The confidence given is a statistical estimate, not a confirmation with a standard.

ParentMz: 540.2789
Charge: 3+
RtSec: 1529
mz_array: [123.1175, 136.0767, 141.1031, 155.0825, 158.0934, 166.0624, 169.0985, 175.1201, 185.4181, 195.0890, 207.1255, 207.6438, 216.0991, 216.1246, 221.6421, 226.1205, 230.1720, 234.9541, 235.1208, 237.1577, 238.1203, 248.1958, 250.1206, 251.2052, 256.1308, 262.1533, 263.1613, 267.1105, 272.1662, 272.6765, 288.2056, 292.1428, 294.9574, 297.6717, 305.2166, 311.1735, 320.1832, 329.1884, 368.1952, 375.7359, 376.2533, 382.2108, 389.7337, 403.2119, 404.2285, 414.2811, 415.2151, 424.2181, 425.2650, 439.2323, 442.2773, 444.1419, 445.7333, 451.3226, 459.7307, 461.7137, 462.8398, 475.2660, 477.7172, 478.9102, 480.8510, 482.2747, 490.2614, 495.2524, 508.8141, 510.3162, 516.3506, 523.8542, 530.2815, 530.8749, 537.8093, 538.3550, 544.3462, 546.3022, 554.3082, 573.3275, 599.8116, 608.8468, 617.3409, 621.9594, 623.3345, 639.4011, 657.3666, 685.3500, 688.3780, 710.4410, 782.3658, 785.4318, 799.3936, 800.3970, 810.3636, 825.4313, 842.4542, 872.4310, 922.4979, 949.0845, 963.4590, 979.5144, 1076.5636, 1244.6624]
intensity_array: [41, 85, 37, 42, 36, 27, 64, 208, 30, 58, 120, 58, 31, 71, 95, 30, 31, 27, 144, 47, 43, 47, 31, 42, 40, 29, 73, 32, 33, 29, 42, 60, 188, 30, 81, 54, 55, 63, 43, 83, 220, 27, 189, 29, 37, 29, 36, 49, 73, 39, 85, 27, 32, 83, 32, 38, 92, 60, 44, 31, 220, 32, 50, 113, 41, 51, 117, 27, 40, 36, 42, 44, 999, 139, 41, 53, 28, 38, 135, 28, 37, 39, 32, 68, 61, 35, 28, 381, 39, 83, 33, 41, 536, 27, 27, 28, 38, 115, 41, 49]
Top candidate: [+304.2071]-HTNYNMEHIR
Match confidence: 90%
Modified residues: a TMTpro tag on the N-terminus | Molecular formula: C63[13C]7H108N20[15N]2O20S | Theoretical neutral mass: 1617.8006 Da | Precursor error: +8.8 ppm | Cleavages seen: 9 of 9 | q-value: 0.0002 | Observed mass: 1617.815 Da | Order taken from the database: none
Ions assigned: imm Y = 136.0767; y1-NH3 = 158.0934; y1 = 175.1201; b1²⁺ = 221.6421; b2-H2O²⁺ = 263.1613; b2²⁺ = 272.1662; y2 = 288.2056; intact tag = 305.2166; b3-H2O²⁺ = 320.1832; b3²⁺ = 329.1884; a1 = 414.2811; y3 = 425.2650; b1 = 442.2773; y4 = 554.3082; b3 = 657.3666; y5 = 685.3500; y6-NH3 = 782.3658; y6 = 799.3936

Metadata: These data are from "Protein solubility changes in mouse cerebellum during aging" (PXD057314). Sample organism: Mus musculus. Sample conditions: run type: fraction series; material: cerebellum; fraction: 54. Protease used: trypsin. Which instrument and fragmentation? Orbitrap Exploris 480 and HCD.